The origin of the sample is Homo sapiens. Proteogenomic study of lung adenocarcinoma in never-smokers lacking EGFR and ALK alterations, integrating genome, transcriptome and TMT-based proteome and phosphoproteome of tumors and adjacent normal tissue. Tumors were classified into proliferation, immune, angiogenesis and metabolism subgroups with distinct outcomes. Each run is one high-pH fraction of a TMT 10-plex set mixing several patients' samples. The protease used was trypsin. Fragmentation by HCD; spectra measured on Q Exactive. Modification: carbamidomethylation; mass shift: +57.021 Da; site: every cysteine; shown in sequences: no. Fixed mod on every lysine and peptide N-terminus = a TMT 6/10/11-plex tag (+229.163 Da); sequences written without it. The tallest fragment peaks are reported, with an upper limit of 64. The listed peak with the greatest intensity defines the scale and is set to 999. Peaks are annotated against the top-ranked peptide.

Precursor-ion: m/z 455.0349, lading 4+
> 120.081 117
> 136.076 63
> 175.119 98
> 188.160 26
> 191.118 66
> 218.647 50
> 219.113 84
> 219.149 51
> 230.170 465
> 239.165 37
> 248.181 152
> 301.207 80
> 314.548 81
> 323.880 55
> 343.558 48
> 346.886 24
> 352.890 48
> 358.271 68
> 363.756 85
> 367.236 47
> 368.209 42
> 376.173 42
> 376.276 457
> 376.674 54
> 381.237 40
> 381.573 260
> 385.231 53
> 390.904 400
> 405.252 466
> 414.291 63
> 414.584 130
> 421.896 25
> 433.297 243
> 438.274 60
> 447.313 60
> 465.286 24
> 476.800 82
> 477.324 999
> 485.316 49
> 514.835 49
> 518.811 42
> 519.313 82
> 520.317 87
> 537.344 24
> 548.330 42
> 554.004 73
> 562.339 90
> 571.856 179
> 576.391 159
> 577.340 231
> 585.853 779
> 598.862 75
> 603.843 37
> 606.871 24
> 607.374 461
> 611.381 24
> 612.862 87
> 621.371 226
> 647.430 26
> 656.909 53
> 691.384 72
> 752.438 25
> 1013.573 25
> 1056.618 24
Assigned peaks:
477.324 y2
585.853 b6²⁺
230.170 intact tag
376.276 y1
390.904 b6³⁺
577.340 b6-NH3²⁺
621.371 b7²⁺
576.391 y3
414.584 b7³⁺
612.862 b7-NH3²⁺
520.317 b5-NH3²⁺
363.756 b2-NH3²⁺
476.800 b4-NH3²⁺
323.880 b4³⁺
485.316 b4²⁺
352.890 b5³⁺
381.237 y5²⁺
239.165 y2²⁺
647.430 y4
Suggested sequence: RKPESNAVTK
Estimated confidence: confident
Formula: C71[13C]12H144N19[15N]3O22
Calculated monoisotopic mass: 1816.1139 Da
Error: -1.9 ppm
Bonds covered: 6 of 9
Protein: Microtubule-associated protein 4 (MAP4, P27816)
Residues: 967-976
Protein's organism: Homo sapiens
Observed mass: 1816.110 Da
Peptide ends: one end was not made by the enzyme
Order not fixed by the main ion series: R1-E4